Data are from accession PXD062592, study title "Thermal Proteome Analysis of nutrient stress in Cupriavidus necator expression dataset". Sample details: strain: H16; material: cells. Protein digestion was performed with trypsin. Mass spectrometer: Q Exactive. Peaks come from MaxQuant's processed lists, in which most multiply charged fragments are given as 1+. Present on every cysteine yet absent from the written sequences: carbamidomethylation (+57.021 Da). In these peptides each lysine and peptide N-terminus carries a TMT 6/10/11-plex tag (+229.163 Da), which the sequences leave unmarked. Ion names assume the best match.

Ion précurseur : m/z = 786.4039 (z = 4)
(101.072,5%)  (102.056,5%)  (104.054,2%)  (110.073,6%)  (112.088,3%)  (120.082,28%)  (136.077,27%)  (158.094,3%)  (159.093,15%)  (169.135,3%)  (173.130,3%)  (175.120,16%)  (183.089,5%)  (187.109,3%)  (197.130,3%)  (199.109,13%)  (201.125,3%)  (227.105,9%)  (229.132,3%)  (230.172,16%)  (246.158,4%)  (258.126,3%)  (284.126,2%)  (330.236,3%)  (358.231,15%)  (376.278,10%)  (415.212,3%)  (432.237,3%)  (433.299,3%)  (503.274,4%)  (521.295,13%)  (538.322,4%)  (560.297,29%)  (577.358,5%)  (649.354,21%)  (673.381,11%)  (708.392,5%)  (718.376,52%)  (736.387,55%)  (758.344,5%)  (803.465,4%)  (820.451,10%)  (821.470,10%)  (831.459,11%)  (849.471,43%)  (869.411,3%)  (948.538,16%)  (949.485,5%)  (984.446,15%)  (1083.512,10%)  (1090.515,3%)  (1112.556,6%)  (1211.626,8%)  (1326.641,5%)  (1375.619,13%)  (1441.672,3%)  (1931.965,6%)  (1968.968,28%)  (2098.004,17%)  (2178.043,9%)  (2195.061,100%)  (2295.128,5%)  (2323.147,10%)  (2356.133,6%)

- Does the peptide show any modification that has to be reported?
  Modifications to report: none.

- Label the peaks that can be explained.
  101.072: Imm-Q
102.056: Imm-E
112.088: Imm-R-NH3
120.082: Imm-F
136.077: Imm-Y
158.094: y1-NH3
159.093: Imm-W
169.135: int. VP-CO
173.130: int. SL-CO
175.120: y1
197.130: int. VP
199.109: int. PE-CO
201.125: int. SL
227.105: int. PE
229.132: y2-NH3
230.172: intact tag
246.158: y2
258.126: int. AW
284.126: int. PEG
330.236: a1
358.231: b1
415.212: y3-NH3
432.237: y3
503.274: y4
521.295: b2
560.297: y5
649.354: b3
673.381: y6
708.392: a4
718.376: b4-H2O
736.387: b4
820.451: y7
821.470: a5
831.459: b5-H2O
849.471: b5
948.538: b6
949.485: y8
1112.556: y9
1211.626: y10
1441.672: y12
1931.965: b15
1968.968: y17
2098.004: y18
2178.043: y19-NH3
2195.061: y19
2323.147: b18

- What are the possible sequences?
  QYQSLVPEGSINRDDVYEFLGAWAR
Confidence: almost certain

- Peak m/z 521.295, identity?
  The peak at m/z 521.295 is assigned to b2, which represents the first 2 residues (QY), charge 1+.